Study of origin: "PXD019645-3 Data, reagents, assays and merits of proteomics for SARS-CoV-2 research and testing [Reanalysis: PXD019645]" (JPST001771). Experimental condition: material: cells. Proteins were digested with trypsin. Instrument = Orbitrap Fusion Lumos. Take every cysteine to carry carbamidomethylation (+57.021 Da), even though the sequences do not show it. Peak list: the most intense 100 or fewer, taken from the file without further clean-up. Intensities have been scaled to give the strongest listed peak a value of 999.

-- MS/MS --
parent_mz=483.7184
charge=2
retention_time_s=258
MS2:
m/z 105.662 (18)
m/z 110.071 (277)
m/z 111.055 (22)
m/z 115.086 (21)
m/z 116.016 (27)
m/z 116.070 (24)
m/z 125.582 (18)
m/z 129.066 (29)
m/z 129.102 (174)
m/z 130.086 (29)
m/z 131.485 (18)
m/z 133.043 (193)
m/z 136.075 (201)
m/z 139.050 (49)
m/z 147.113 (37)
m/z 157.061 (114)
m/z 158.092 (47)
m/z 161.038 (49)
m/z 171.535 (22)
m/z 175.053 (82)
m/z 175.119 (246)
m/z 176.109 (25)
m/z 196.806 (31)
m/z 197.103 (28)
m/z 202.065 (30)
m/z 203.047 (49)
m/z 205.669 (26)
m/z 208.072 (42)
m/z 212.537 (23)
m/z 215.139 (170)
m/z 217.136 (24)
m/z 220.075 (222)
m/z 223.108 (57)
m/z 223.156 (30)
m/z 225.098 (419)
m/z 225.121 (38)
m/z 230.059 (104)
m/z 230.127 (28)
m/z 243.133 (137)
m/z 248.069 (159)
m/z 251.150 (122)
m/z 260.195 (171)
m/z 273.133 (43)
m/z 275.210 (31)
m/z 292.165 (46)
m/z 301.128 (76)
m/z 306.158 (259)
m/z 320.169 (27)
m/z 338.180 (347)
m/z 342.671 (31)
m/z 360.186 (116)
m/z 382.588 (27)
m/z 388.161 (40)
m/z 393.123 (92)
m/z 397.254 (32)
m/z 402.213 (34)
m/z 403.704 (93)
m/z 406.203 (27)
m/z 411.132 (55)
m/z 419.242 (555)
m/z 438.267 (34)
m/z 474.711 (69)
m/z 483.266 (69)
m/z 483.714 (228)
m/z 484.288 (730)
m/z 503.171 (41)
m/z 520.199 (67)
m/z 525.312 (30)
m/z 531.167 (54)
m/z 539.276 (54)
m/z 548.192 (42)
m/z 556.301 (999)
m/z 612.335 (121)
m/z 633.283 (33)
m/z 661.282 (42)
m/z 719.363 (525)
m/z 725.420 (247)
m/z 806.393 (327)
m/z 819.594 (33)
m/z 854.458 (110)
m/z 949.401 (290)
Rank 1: CSYHLMR
Assignment confidence: high, 99%
PTMs: only the fixed ones; Elemental formula: C40H63N13O11S2; Monoisotopic mass: 965.4211 Da; Precursor error: +1.1 ppm; Matched intensity: 55%; Bonds covered: 6 of 6
Peak identities: 110.071 (imm(H)) | 133.043 (a1) | 136.075 (imm(Y)) | 158.092 (y1-NH3) | 175.119 (y1) | 220.075 (a2) | 223.156 (int(HL-CO)) | 230.059 (b2-H2O) | 248.069 (b2) | 251.150 (int(HL)) | 273.133 (int(YH-CO)) | 301.128 (int(YH)) | 306.158 (y2) | 360.186 (y5^2) | 388.161 (int(SYH)) | 393.123 (b3-H2O) | 402.213 (y3-NH3) | 403.704 (y6^2) | 411.132 (b3) | 419.242 (y3) | 474.711 (precursor-H2O^2) | 483.714 (precursor^2) | 520.199 (a4) | 539.276 (y4-NH3) | 548.192 (b4) | 556.301 (y4) | 633.283 (a5) | 661.282 (b5) | 719.363 (y5) | 806.393 (y6)